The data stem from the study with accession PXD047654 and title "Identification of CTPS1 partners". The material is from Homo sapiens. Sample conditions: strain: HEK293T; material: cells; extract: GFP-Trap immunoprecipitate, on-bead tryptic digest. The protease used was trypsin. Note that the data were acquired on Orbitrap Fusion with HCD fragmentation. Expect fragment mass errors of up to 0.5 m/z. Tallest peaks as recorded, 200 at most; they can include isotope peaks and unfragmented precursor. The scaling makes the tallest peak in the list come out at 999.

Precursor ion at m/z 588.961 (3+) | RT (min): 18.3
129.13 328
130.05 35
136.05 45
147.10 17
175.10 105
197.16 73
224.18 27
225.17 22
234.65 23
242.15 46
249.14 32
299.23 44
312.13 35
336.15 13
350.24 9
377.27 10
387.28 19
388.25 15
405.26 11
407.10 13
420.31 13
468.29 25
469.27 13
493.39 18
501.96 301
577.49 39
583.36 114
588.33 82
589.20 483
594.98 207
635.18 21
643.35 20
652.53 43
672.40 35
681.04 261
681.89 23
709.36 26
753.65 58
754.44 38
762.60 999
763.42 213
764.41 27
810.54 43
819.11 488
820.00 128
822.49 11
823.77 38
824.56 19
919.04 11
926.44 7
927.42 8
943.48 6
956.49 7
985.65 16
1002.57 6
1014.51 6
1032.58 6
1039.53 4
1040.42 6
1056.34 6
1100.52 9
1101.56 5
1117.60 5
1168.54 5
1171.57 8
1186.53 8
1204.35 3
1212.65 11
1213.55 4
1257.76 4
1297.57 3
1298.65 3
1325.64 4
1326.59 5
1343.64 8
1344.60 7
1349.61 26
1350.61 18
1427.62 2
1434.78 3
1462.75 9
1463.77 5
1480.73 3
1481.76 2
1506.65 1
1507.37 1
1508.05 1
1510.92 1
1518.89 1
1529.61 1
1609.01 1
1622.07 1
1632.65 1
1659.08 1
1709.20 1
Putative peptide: KLYGDADYLEERHR (0.99)
Mods: none
Elemental formula: C77H117N23O25
Calculated monoisotopic mass: 1763.8591 Da
Matched intensity: 57%
Bond coverage: 12 of 13
From protein: CTP synthase 1 (CTPS1, P17812)
Residues: 466-479
Precursor neutral mass: 1763.861 Da
Assignments:
y1 175.10
y2 312.13
y3 468.29
y3^2+ 234.65
y4^2+ 299.23
y7^2+ 501.96
y9^2+ 594.98
y10^2+ 652.53
y11^2+ 681.04
y12^2+ 762.60
y13^2+ 819.11
b2 242.15
b8 926.44
b9 1039.53
b10 1168.54
y5-17 709.36
y10-18^2+ 643.35
b2-18 224.18
prec-18^3+ 583.36
immonium Y 136.05